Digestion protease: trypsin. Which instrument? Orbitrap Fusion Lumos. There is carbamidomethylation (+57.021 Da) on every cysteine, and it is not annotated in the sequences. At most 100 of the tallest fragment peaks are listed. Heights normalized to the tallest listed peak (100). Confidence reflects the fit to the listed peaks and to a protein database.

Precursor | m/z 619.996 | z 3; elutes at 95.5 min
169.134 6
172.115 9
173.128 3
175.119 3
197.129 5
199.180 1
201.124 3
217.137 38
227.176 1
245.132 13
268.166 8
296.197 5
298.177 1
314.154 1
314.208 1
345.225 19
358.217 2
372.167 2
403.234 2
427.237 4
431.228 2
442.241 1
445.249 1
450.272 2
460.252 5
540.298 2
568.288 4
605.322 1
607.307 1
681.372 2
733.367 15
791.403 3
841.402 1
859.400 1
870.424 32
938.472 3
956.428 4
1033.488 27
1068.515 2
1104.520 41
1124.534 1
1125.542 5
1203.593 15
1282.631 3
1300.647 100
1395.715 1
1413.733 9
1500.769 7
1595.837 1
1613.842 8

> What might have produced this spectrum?
* MILSLPVAYHLCN[+0.9840]GIR, 99%

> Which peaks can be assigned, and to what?
175.119 (y1 +R); 345.225 (y3 +GI); 460.252 (y4 +N[+0.9840]); 733.367 (y6 +LC); 870.424 (y7 +H); 1033.488 (y8 +Y); 1104.520 (y9 +A); 1203.593 (y10 +V); 1300.647 (y11 +P); 1413.733 (y12 +L); 1500.769 (y13 +S); 1613.842 (y14 +L); 245.132 (b2 +MI); 358.217 (b3 +L); 445.249 (b4 +S); 442.241 (y4-H2O); 1595.837 (y14-H2O); 427.237 (b4-H2O); 217.137 (a2); 169.134 (PV-CO internal); 173.128 (LS-CO internal); 197.129 (PV internal); 199.180 (IL-CO internal); 201.124 (LS internal); 227.176 (IL internal); 268.166 (PVA internal); 296.197 (ILS-H2O internal); 298.177 (SLP internal); 314.208 (ILS internal); 372.167 (AYH internal); 431.228 (PVAY internal); 568.288 (PVAYH internal); 681.372 (PVAYHL internal)

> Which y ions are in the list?
y1, y3, y4, y6, y7, y8, y9, y10, y11, y12, y13 and y14.

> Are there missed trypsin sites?
There are none.

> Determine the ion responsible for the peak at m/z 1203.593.
The ion at m/z 1203.593 is y10, corresponding to the last 10 residues (VAYHLCNGIR), charge 1+.

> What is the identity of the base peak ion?
At m/z 1300.647: y11, corresponding to the last 11 residues (PVAYHLCNGIR), charge 1+.